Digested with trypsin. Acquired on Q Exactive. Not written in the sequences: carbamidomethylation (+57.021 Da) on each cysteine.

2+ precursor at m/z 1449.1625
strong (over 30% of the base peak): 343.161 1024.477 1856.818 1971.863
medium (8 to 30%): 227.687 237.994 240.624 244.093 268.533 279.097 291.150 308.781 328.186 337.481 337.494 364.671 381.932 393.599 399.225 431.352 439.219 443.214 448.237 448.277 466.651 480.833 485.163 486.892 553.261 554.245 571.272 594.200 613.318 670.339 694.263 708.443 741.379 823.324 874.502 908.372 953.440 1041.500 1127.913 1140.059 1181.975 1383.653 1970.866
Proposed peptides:
- QDVLDVAWNPFDDNMIASSSEDTTVK	very likely, 90%
Formula: C124H189N31O47S
Share of listed intensity explained: 61%
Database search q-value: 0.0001
Identified fragments: b2 = 244.093; internal DVL = 328.186; b3 = 343.161; internal LDVA = 399.225; b4-NH3 = 439.219; internal DVLD = 443.214; y4 = 448.277; b5-H2O = 553.261; b5-NH3 = 554.245; b5 = 571.272; b6 = 670.339; b7 = 741.379; y9 = 953.440; y10 = 1024.477; b9 = 1041.500; y17 = 1856.818; y18 = 1970.866; y18 isotope = 1971.863